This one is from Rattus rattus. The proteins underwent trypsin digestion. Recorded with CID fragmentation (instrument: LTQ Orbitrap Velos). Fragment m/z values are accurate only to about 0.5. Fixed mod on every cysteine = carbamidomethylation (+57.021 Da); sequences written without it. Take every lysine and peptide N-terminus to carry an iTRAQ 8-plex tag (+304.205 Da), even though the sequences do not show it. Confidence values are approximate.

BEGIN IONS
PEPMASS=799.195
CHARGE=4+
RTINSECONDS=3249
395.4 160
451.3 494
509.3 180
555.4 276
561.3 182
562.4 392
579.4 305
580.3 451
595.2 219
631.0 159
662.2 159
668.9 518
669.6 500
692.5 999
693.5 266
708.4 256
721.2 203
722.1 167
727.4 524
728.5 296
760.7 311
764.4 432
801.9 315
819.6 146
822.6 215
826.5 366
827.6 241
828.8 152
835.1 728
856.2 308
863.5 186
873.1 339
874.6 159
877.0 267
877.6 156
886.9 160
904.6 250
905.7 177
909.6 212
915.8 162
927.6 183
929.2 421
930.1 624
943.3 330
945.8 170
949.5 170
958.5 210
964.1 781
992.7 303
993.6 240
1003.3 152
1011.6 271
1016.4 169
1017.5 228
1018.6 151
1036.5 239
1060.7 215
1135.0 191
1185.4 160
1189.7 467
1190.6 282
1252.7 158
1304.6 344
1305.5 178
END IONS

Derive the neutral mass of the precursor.
Neutral mass = 4 × (m/z − 1.00728) = 3192.751 Da.

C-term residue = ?
K, lysine.

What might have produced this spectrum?
GFAFVTFDDHDSVDKIVIQK
Est. probability: 0.99

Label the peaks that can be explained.
451.3 is y1, 509.3 is b2, 562.4 is b3-H2O or y2-NH3, 579.4 is y2, 580.3 is b3, 631.0 is y11^3, 692.5 is y3, 693.5 is y3 M+1, 721.2 is b10^2, 727.4 is b4, 728.5 is b4 M+1, 764.4 is b15^3, 801.9 is b16^3, 819.6 is y9^2, 822.6 is b12^2, 826.5 is b5, 827.6 is b5 M+1, 835.1 is b17^3, 877.0 is y10^2, 904.6 is y5, 905.7 is y5 M+1, 927.6 is b6, 929.2 is b14^2, 945.8 is y11^2, 1003.3 is y12^2, 1060.7 is y13^2, 1189.7 is b8, 1190.6 is b8 M+1, 1304.6 is b9, 1305.5 is b9 M+1

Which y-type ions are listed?
y1, y2, y3, y5, y9, y10, y11, y12 and y13.